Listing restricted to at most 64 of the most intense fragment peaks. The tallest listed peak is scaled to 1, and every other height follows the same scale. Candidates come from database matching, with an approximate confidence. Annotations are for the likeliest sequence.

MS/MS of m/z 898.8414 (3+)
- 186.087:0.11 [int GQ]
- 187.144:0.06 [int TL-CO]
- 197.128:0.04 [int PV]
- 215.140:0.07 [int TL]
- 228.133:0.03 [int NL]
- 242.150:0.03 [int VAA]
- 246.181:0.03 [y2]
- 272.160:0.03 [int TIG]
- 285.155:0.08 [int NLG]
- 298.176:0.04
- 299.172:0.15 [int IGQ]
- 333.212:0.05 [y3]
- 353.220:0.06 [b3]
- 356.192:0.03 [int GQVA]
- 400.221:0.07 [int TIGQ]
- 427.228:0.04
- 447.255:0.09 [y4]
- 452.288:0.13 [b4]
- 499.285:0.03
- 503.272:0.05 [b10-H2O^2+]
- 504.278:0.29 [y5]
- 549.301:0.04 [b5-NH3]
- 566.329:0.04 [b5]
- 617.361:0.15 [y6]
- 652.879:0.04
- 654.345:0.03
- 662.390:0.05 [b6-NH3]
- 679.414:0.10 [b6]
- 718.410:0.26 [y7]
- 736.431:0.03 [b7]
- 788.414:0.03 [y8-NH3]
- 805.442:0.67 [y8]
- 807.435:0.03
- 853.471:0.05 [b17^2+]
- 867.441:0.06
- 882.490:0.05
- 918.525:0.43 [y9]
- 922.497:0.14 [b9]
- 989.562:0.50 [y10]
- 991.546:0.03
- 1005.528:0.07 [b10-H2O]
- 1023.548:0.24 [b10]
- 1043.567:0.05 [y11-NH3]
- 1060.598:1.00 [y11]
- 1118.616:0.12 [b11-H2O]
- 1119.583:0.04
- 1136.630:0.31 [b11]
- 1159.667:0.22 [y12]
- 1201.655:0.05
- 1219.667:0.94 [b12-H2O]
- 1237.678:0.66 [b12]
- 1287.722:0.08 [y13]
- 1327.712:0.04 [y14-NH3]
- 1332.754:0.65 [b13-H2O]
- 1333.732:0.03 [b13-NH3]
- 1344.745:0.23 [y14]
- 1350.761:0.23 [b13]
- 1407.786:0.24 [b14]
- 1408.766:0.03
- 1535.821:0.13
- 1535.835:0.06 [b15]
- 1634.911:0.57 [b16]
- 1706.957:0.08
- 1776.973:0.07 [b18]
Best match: (fo)-KPVVNLGGETLTIGQVAAISTIGNSVK
Reliability: possible
Observed mass: 2693.502 Da

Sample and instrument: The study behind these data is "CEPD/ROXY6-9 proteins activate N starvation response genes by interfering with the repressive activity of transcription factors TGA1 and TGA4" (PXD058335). The sample was prepared from Arabidopsis thaliana. The proteins were cleaved with trypsin. Mass spectrometer: Q Exactive HF. Fragment peaks have been charge-reduced to 1+ wherever their charge could be determined.